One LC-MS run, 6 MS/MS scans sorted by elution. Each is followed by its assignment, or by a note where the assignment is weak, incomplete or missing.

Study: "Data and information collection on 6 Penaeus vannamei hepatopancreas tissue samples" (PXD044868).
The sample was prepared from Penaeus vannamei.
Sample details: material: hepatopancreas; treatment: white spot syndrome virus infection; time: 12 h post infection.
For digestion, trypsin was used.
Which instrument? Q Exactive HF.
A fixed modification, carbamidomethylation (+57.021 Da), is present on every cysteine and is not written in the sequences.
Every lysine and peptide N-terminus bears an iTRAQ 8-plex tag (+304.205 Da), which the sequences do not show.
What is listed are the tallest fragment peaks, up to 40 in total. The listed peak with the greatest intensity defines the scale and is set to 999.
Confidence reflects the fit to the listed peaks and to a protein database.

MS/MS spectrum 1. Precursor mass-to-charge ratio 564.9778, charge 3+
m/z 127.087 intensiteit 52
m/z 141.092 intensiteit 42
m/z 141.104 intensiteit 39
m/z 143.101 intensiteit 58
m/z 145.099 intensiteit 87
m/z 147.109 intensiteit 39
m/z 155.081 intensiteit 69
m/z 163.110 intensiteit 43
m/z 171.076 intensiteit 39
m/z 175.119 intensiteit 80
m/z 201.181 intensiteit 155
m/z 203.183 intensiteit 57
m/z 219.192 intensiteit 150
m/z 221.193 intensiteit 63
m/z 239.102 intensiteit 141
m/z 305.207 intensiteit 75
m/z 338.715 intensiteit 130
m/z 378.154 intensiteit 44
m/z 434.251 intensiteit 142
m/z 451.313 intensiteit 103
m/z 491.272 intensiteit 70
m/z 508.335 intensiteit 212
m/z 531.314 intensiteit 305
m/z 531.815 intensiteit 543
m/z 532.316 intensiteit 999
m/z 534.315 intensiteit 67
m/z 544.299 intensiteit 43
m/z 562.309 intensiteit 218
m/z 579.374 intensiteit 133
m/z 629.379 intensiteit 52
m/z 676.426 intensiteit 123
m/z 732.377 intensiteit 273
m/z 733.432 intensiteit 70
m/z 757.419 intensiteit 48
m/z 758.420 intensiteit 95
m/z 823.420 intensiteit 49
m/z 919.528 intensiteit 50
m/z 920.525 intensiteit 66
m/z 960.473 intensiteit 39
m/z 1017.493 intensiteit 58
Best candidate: EGAPGPM[+15.9949]GPAGK
Est. probability: 70%
Other possibilities: EGAP[+15.9949]GPMGPAGK, probability 25%
The site of the modification is ambiguous.
Taxon: Penaeus vannamei
Explained peaks for the first candidate:
m/z 127.087 intensiteit 52 "unknown"
m/z 141.092 intensiteit 42 "unknown"
m/z 141.104 intensiteit 39 "unknown"
m/z 143.101 intensiteit 58 "unknown"
m/z 145.099 intensiteit 87 "unknown"
m/z 147.109 intensiteit 39 "unknown"
m/z 155.081 intensiteit 69 "unknown"
m/z 163.110 intensiteit 43 "unknown"
m/z 171.076 intensiteit 39 "unknown"
m/z 175.119 intensiteit 80 "unknown"
m/z 201.181 intensiteit 155 "unknown"
m/z 203.183 intensiteit 57 "unknown"
m/z 219.192 intensiteit 150 "unknown"
m/z 221.193 intensiteit 63 "unknown"
m/z 239.102 intensiteit 141 "unknown"
m/z 305.207 intensiteit 75 "unknown"
m/z 338.715 intensiteit 130 "y4(2+)"
m/z 378.154 intensiteit 44 "unknown"
m/z 434.251 intensiteit 142 "b1"
m/z 451.313 intensiteit 103 "y1"
m/z 491.272 intensiteit 70 "b2"
m/z 508.335 intensiteit 212 "y2"
m/z 531.314 intensiteit 305 "unknown"
m/z 531.815 intensiteit 543 "unknown"
m/z 532.316 intensiteit 999 "unknown"
m/z 534.315 intensiteit 67 "a3"
m/z 544.299 intensiteit 43 "b3-H2O"
m/z 562.309 intensiteit 218 "b3"
m/z 579.374 intensiteit 133 "y3"
m/z 629.379 intensiteit 52 "unknown"
m/z 676.426 intensiteit 123 "y4"
m/z 732.377 intensiteit 273 "unknown"
m/z 733.432 intensiteit 70 "unknown"
m/z 757.419 intensiteit 48 "unknown"
m/z 758.420 intensiteit 95 "unknown"
m/z 823.420 intensiteit 49 "unknown"
m/z 919.528 intensiteit 50 "unknown"
m/z 920.525 intensiteit 66 "unknown"
m/z 960.473 intensiteit 39 "b7"
m/z 1017.493 intensiteit 58 "b8"

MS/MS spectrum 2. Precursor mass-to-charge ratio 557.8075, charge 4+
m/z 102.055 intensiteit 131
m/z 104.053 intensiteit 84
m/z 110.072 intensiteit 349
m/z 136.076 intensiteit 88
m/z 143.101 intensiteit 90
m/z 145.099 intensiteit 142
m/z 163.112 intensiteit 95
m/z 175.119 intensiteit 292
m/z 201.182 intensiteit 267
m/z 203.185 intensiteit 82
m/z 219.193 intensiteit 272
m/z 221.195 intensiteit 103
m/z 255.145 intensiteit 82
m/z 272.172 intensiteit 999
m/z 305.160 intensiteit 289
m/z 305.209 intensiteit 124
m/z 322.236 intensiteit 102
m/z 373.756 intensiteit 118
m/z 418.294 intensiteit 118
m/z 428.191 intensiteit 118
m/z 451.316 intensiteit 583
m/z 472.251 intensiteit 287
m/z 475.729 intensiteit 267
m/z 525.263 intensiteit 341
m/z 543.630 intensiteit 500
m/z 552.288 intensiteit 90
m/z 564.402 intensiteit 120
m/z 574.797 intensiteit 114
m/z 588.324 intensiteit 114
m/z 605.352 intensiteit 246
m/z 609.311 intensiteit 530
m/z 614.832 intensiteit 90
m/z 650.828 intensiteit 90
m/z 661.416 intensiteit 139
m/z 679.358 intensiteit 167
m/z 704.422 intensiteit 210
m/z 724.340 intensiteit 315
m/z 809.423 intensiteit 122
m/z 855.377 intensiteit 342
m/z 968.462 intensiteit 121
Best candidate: HYTDEVVSTEAGAIK
Est. probability: 90%
Other possibilities: -
Mods: only the fixed ones; Molecular formula: C84[13C]14H158N24[15N]2O32; Matched intensity: 29%; Taxon: Penaeus vannamei; Order not fixed by the main ion series: H1-E5, S8-A13
Explained peaks:
m/z 102.055 intensiteit 131 "Imm-E"
m/z 104.053 intensiteit 84 "unknown"
m/z 110.072 intensiteit 349 "Imm-H"
m/z 136.076 intensiteit 88 "Imm-Y"
m/z 143.101 intensiteit 90 "unknown"
m/z 145.099 intensiteit 142 "unknown"
m/z 163.112 intensiteit 95 "unknown"
m/z 175.119 intensiteit 292 "unknown"
m/z 201.182 intensiteit 267 "unknown"
m/z 203.185 intensiteit 82 "unknown"
m/z 219.193 intensiteit 272 "unknown"
m/z 221.195 intensiteit 103 "unknown"
m/z 255.145 intensiteit 82 "unknown"
m/z 272.172 intensiteit 999 "unknown"
m/z 305.160 intensiteit 289 "unknown"
m/z 305.209 intensiteit 124 "unknown"
m/z 322.236 intensiteit 102 "unknown"
m/z 373.756 intensiteit 118 "unknown"
m/z 418.294 intensiteit 118 "unknown"
m/z 428.191 intensiteit 118 "unknown"
m/z 451.316 intensiteit 583 "y1"
m/z 472.251 intensiteit 287 "unknown"
m/z 475.729 intensiteit 267 "b5(2+)"
m/z 525.263 intensiteit 341 "b6(2+)"
m/z 543.630 intensiteit 500 "unknown"
m/z 552.288 intensiteit 90 "unknown"
m/z 564.402 intensiteit 120 "y2"
m/z 574.797 intensiteit 114 "b7(2+)"
m/z 588.324 intensiteit 114 "unknown"
m/z 605.352 intensiteit 246 "unknown"
m/z 609.311 intensiteit 530 "b8-H2O(2+)"
m/z 614.832 intensiteit 90 "unknown"
m/z 650.828 intensiteit 90 "unknown"
m/z 661.416 intensiteit 139 "unknown"
m/z 679.358 intensiteit 167 "unknown"
m/z 704.422 intensiteit 210 "unknown"
m/z 724.340 intensiteit 315 "unknown"
m/z 809.423 intensiteit 122 "unknown"
m/z 855.377 intensiteit 342 "unknown"
m/z 968.462 intensiteit 121 "unknown"

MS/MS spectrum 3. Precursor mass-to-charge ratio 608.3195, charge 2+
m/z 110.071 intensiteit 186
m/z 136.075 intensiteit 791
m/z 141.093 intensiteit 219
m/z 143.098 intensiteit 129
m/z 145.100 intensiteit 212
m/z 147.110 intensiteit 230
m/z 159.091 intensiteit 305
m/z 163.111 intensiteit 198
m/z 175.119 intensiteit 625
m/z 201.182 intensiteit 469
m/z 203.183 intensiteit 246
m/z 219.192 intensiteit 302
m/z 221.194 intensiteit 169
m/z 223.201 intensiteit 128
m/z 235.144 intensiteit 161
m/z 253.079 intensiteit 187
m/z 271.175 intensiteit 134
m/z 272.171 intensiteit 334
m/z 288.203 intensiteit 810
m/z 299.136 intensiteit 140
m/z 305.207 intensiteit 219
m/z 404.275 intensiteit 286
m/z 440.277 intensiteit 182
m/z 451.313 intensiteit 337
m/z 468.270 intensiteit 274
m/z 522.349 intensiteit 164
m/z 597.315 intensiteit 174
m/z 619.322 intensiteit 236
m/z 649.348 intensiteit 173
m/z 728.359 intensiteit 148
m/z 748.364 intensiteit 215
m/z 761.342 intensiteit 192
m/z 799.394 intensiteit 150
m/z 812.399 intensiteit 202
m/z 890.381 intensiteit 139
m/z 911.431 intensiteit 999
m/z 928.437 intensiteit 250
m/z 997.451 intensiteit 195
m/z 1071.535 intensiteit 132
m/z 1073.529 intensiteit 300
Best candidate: YEMAELR
Est. probability: 99%
Other possibilities: -
Mods: only the fixed ones; Molecular formula: C46[13C]7H86N13[15N]O16S; Matched intensity: 36%; Taxon: Penaeus vannamei; Order not fixed by the main ion series: none
Explained peaks:
m/z 110.071 intensiteit 186 "unknown"
m/z 136.075 intensiteit 791 "Imm-Y"
m/z 141.093 intensiteit 219 "unknown"
m/z 143.098 intensiteit 129 "unknown"
m/z 145.100 intensiteit 212 "unknown"
m/z 147.110 intensiteit 230 "unknown"
m/z 159.091 intensiteit 305 "unknown"
m/z 163.111 intensiteit 198 "unknown"
m/z 175.119 intensiteit 625 "y1"
m/z 201.182 intensiteit 469 "unknown"
m/z 203.183 intensiteit 246 "unknown"
m/z 219.192 intensiteit 302 "unknown"
m/z 221.194 intensiteit 169 "unknown"
m/z 223.201 intensiteit 128 "unknown"
m/z 235.144 intensiteit 161 "unknown"
m/z 253.079 intensiteit 187 "unknown"
m/z 271.175 intensiteit 134 "y2-NH3"
m/z 272.171 intensiteit 334 "unknown"
m/z 288.203 intensiteit 810 "y2"
m/z 299.136 intensiteit 140 "unknown"
m/z 305.207 intensiteit 219 "unknown"
m/z 404.275 intensiteit 286 "unknown"
m/z 440.277 intensiteit 182 "a1"
m/z 451.313 intensiteit 337 "unknown"
m/z 468.270 intensiteit 274 "b1"
m/z 522.349 intensiteit 164 "unknown"
m/z 597.315 intensiteit 174 "b2"
m/z 619.322 intensiteit 236 "y5"
m/z 649.348 intensiteit 173 "unknown"
m/z 728.359 intensiteit 148 "b3"
m/z 748.364 intensiteit 215 "y6"
m/z 761.342 intensiteit 192 "unknown"
m/z 799.394 intensiteit 150 "b4"
m/z 812.399 intensiteit 202 "unknown"
m/z 890.381 intensiteit 139 "unknown"
m/z 911.431 intensiteit 999 "unknown"
m/z 928.437 intensiteit 250 "b5"
m/z 997.451 intensiteit 195 "unknown"
m/z 1071.535 intensiteit 132 "unknown"
m/z 1073.529 intensiteit 300 "unknown"

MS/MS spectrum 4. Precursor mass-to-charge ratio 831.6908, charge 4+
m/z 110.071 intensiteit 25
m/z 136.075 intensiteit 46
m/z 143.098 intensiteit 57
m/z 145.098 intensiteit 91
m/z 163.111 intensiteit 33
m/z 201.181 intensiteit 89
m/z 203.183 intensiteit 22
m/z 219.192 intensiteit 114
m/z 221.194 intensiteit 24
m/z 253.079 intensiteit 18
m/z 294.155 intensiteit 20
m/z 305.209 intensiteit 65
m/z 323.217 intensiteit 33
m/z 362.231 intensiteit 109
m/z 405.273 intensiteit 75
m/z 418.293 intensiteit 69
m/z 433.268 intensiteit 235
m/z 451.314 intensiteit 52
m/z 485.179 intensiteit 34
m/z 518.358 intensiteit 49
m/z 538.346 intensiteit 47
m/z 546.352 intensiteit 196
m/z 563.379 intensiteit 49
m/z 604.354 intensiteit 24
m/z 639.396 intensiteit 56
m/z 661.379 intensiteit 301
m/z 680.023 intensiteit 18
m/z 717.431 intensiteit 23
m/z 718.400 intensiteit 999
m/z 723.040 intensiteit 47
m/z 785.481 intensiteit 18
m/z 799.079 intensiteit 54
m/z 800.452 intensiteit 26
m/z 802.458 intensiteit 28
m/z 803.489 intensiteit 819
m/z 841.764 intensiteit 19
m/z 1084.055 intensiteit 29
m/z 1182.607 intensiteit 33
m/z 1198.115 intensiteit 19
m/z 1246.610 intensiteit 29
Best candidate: KNAESERDELQEELNQYTSK
Est. probability: 90%
Other possibilities: -
Mods: only the fixed ones; Molecular formula: C120[13C]21H231N38[15N]3O50; Matched intensity: 10%; Taxon: Penaeus vannamei; Order not fixed by the main ion series: K1-E12, L14-Q16
Explained peaks:
m/z 110.071 intensiteit 25 "unknown"
m/z 136.075 intensiteit 46 "Imm-Y"
m/z 143.098 intensiteit 57 "unknown"
m/z 145.098 intensiteit 91 "unknown"
m/z 163.111 intensiteit 33 "unknown"
m/z 201.181 intensiteit 89 "unknown"
m/z 203.183 intensiteit 22 "unknown"
m/z 219.192 intensiteit 114 "unknown"
m/z 221.194 intensiteit 24 "unknown"
m/z 253.079 intensiteit 18 "unknown"
m/z 294.155 intensiteit 20 "unknown"
m/z 305.209 intensiteit 65 "intact tag"
m/z 323.217 intensiteit 33 "unknown"
m/z 362.231 intensiteit 109 "unknown"
m/z 405.273 intensiteit 75 "unknown"
m/z 418.293 intensiteit 69 "unknown"
m/z 433.268 intensiteit 235 "unknown"
m/z 451.314 intensiteit 52 "y1"
m/z 485.179 intensiteit 34 "unknown"
m/z 518.358 intensiteit 49 "unknown"
m/z 538.346 intensiteit 47 "y2"
m/z 546.352 intensiteit 196 "unknown"
m/z 563.379 intensiteit 49 "unknown"
m/z 604.354 intensiteit 24 "unknown"
m/z 639.396 intensiteit 56 "y3"
m/z 661.379 intensiteit 301 "unknown"
m/z 680.023 intensiteit 18 "b12(3+)"
m/z 717.431 intensiteit 23 "unknown"
m/z 718.400 intensiteit 999 "unknown"
m/z 723.040 intensiteit 47 "b13(3+)"
m/z 785.481 intensiteit 18 "unknown"
m/z 799.079 intensiteit 54 "unknown"
m/z 800.452 intensiteit 26 "unknown"
m/z 802.458 intensiteit 28 "y4"
m/z 803.489 intensiteit 819 "unknown"
m/z 841.764 intensiteit 19 "unknown"
m/z 1084.055 intensiteit 29 "b13(2+)"
m/z 1182.607 intensiteit 33 "unknown"
m/z 1198.115 intensiteit 19 "unknown"
m/z 1246.610 intensiteit 29 "unknown"

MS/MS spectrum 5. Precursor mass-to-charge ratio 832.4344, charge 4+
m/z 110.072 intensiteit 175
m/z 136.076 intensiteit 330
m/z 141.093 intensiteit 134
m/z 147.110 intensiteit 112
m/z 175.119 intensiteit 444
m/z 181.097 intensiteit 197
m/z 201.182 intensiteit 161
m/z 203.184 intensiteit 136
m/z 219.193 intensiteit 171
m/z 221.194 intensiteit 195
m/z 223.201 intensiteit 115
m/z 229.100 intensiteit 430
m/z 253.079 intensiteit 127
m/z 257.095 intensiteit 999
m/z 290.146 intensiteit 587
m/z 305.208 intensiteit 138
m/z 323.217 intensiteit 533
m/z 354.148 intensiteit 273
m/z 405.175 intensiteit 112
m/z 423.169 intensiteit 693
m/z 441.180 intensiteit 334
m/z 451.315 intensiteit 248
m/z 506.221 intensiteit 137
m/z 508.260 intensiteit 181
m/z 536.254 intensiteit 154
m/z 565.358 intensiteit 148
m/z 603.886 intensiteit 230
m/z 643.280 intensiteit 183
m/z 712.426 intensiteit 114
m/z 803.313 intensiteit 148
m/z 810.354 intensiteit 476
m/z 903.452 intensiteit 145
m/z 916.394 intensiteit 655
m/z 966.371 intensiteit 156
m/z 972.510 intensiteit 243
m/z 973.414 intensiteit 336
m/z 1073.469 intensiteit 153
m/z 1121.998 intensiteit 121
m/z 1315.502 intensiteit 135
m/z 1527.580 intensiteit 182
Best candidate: VDKGVVPLMGSEGESTTQGLDDLSQR
Est. probability: 60%
Other possibilities: other, probability 40%
Explained peaks:
m/z 110.072 intensiteit 175 "unknown"
m/z 136.076 intensiteit 330 "unknown"
m/z 141.093 intensiteit 134 "unknown"
m/z 147.110 intensiteit 112 "unknown"
m/z 175.119 intensiteit 444 "y1"
m/z 181.097 intensiteit 197 "unknown"
m/z 201.182 intensiteit 161 "unknown"
m/z 203.184 intensiteit 136 "unknown"
m/z 219.193 intensiteit 171 "unknown"
m/z 221.194 intensiteit 195 "unknown"
m/z 223.201 intensiteit 115 "unknown"
m/z 229.100 intensiteit 430 "unknown"
m/z 253.079 intensiteit 127 "unknown"
m/z 257.095 intensiteit 999 "unknown"
m/z 290.146 intensiteit 587 "unknown"
m/z 305.208 intensiteit 138 "unknown"
m/z 323.217 intensiteit 533 "unknown"
m/z 354.148 intensiteit 273 "unknown"
m/z 405.175 intensiteit 112 "unknown"
m/z 423.169 intensiteit 693 "unknown"
m/z 441.180 intensiteit 334 "unknown"
m/z 451.315 intensiteit 248 "unknown"
m/z 506.221 intensiteit 137 "unknown"
m/z 508.260 intensiteit 181 "unknown"
m/z 536.254 intensiteit 154 "unknown"
m/z 565.358 intensiteit 148 "unknown"
m/z 603.886 intensiteit 230 "b6(2+)"
m/z 643.280 intensiteit 183 "unknown"
m/z 712.426 intensiteit 114 "unknown"
m/z 803.313 intensiteit 148 "unknown"
m/z 810.354 intensiteit 476 "unknown"
m/z 903.452 intensiteit 145 "y8"
m/z 916.394 intensiteit 655 "unknown"
m/z 966.371 intensiteit 156 "unknown"
m/z 972.510 intensiteit 243 "unknown"
m/z 973.414 intensiteit 336 "unknown"
m/z 1073.469 intensiteit 153 "unknown"
m/z 1121.998 intensiteit 121 "unknown"
m/z 1315.502 intensiteit 135 "unknown"
m/z 1527.580 intensiteit 182 "unknown"

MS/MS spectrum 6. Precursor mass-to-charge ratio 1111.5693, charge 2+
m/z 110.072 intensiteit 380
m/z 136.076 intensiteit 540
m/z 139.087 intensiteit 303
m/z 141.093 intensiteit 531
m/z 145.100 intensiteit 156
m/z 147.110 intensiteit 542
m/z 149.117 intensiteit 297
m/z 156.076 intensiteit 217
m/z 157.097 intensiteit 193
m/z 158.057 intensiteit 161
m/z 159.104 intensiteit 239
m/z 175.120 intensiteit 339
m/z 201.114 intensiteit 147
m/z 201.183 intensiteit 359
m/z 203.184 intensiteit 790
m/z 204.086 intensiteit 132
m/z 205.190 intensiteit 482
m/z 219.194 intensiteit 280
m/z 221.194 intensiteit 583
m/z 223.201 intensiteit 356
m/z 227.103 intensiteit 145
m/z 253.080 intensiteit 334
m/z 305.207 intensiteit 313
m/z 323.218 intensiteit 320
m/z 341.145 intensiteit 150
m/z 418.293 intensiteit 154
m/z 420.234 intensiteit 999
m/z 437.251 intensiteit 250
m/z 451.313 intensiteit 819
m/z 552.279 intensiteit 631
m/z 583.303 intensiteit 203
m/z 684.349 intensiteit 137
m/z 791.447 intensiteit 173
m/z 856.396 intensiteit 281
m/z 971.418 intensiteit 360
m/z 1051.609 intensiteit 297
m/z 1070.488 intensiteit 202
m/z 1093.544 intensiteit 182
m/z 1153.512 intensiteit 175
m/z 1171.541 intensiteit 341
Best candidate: DYTGDDVTPENFLK
Est. probability: 99%
Other possibilities: -
Mods: only the fixed ones; Molecular formula: C85[13C]14H152N22[15N]2O33; Matched intensity: 33%; Taxon: Penaeus vannamei; Order not fixed by the main ion series: G4-D5, P9-L13
Explained peaks:
m/z 110.072 intensiteit 380 "unknown"
m/z 136.076 intensiteit 540 "Imm-Y"
m/z 139.087 intensiteit 303 "unknown"
m/z 141.093 intensiteit 531 "unknown"
m/z 145.100 intensiteit 156 "unknown"
m/z 147.110 intensiteit 542 "unknown"
m/z 149.117 intensiteit 297 "unknown"
m/z 156.076 intensiteit 217 "unknown"
m/z 157.097 intensiteit 193 "unknown"
m/z 158.057 intensiteit 161 "unknown"
m/z 159.104 intensiteit 239 "unknown"
m/z 175.120 intensiteit 339 "unknown"
m/z 201.114 intensiteit 147 "unknown"
m/z 201.183 intensiteit 359 "unknown"
m/z 203.184 intensiteit 790 "unknown"
m/z 204.086 intensiteit 132 "unknown"
m/z 205.190 intensiteit 482 "unknown"
m/z 219.194 intensiteit 280 "unknown"
m/z 221.194 intensiteit 583 "unknown"
m/z 223.201 intensiteit 356 "unknown"
m/z 227.103 intensiteit 145 "unknown"
m/z 253.080 intensiteit 334 "unknown"
m/z 305.207 intensiteit 313 "unknown"
m/z 323.218 intensiteit 320 "unknown"
m/z 341.145 intensiteit 150 "int(PEN)"
m/z 418.293 intensiteit 154 "unknown"
m/z 420.234 intensiteit 999 "b1"
m/z 437.251 intensiteit 250 "unknown"
m/z 451.313 intensiteit 819 "y1"
m/z 552.279 intensiteit 631 "unknown"
m/z 583.303 intensiteit 203 "b2"
m/z 684.349 intensiteit 137 "b3"
m/z 791.447 intensiteit 173 "unknown"
m/z 856.396 intensiteit 281 "b5"
m/z 971.418 intensiteit 360 "b6"
m/z 1051.609 intensiteit 297 "y6"
m/z 1070.488 intensiteit 202 "b7"
m/z 1093.544 intensiteit 182 "unknown"
m/z 1153.512 intensiteit 175 "b8-H2O"
m/z 1171.541 intensiteit 341 "b8"